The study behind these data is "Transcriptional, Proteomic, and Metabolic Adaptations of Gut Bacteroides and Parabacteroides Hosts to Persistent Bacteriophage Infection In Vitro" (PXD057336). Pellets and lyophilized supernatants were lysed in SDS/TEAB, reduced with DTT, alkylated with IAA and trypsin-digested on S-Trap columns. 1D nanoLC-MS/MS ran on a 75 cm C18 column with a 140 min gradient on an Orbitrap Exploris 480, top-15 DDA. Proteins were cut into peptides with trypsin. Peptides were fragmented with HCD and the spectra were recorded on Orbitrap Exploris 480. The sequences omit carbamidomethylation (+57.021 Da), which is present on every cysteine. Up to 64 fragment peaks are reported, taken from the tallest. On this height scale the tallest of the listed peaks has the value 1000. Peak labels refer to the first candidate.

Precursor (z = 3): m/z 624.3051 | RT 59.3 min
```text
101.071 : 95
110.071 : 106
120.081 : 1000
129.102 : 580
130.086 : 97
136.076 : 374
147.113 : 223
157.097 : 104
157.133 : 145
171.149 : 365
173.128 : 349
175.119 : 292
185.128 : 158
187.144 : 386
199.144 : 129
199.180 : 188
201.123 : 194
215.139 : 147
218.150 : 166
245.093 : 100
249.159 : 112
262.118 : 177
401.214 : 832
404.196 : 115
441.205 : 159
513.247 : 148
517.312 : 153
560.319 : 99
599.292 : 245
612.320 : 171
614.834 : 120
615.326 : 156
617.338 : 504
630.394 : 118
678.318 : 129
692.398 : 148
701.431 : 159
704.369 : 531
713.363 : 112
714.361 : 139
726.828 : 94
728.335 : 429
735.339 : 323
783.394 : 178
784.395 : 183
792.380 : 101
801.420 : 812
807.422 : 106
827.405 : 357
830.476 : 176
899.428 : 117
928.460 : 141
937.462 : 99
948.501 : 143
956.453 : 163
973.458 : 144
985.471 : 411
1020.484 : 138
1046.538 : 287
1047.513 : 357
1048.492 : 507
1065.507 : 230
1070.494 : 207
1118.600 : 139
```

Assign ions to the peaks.
y1+ +R: 175.119
y5+: 560.319
y6+ +G: 617.338
y7+ +S: 704.369
y8+ +P: 801.420
y8++: 401.214
b6+: 612.320
b7+ +T: 713.363
b8+ +A: 784.395
b9+ +D: 899.428
b10+ +G: 956.453
b11+ +N: 1070.494
a10+: 928.460
int(PGMNI): 513.247

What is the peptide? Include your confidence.
VPGMNITADGNPSGNATVR
Chance of being right: 99%
Probable co-eluting peptide: FNGTVEYFNR (2+), giving b2+ 262.118, y4+ 599.292, y5+ 728.335, y6+ 827.405, y8+ 985.471